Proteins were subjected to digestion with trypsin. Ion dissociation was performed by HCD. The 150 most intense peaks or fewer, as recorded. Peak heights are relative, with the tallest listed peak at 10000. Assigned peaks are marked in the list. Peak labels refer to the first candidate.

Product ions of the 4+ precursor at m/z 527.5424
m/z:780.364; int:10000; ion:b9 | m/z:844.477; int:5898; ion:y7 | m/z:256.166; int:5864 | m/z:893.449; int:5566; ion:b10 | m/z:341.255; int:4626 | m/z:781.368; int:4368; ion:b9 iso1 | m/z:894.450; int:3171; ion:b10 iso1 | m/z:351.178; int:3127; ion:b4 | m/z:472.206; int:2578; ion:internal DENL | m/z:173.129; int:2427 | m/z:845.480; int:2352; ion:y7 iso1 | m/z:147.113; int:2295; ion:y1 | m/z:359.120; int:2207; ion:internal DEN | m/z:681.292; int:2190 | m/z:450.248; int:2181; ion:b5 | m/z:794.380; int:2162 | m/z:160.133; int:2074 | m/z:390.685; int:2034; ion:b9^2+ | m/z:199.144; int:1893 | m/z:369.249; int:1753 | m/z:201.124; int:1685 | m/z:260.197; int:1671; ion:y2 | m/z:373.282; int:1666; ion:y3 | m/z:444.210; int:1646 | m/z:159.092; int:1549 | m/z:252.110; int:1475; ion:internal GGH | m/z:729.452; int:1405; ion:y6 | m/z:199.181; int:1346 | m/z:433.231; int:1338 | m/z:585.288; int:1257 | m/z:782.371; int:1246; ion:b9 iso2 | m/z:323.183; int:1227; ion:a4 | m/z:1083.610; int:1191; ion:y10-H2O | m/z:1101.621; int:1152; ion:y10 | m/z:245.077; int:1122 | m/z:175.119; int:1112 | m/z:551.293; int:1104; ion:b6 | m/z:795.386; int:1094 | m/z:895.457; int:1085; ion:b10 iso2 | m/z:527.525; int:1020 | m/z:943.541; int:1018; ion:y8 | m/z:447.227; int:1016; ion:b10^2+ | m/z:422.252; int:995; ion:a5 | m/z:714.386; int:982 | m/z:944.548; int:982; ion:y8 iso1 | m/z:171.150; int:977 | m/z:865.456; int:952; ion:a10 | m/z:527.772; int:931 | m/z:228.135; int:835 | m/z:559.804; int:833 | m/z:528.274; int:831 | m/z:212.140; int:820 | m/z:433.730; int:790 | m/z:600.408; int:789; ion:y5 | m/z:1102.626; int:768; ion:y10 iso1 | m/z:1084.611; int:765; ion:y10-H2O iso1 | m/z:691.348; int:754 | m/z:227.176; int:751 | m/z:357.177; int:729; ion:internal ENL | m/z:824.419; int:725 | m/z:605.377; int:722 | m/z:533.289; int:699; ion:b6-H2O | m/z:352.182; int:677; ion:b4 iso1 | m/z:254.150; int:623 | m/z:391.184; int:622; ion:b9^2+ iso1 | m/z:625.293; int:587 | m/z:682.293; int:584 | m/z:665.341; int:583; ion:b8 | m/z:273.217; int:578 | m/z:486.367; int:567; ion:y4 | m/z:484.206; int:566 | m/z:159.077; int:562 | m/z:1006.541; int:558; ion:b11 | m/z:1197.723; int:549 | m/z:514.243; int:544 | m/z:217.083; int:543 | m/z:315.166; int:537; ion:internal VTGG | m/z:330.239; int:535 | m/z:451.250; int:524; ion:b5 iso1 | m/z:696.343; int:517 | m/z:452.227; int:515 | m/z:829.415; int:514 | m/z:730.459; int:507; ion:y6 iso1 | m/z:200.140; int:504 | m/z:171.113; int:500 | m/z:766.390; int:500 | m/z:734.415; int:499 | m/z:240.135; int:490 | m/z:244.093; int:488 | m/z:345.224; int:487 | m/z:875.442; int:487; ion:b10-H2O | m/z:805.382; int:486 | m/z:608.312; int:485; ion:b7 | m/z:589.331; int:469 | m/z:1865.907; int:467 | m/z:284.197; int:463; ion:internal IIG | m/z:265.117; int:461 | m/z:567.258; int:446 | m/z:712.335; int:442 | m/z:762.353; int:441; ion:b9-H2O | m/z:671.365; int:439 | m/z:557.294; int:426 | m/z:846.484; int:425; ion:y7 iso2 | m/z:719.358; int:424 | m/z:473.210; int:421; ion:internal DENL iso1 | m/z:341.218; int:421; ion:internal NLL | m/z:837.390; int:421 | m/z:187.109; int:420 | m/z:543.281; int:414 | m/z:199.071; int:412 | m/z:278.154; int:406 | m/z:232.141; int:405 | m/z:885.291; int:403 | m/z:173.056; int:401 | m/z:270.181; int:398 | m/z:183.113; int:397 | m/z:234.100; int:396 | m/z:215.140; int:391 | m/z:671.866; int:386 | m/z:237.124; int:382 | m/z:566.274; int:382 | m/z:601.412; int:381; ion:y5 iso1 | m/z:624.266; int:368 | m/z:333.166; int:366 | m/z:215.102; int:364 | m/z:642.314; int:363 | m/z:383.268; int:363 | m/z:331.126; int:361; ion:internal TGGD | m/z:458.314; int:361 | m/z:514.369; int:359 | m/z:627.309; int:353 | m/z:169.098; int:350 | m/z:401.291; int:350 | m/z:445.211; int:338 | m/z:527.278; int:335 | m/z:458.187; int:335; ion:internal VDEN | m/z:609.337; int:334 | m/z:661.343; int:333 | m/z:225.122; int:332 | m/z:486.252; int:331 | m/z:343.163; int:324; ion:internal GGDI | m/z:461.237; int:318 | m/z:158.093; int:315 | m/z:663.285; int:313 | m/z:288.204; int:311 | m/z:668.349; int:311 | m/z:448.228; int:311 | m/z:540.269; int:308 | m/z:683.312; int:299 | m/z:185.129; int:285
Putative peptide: VGGHVTGGDIIGTVDENLLIK [99%]
PTMs: none | Molecular formula: C92H155N25O31 | Error: +4.0 ppm | Explained intensity: 51% | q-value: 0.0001 | Precursor neutral mass: 2106.140 Da | Residues the ladder does not order: V1-H4, G12-T13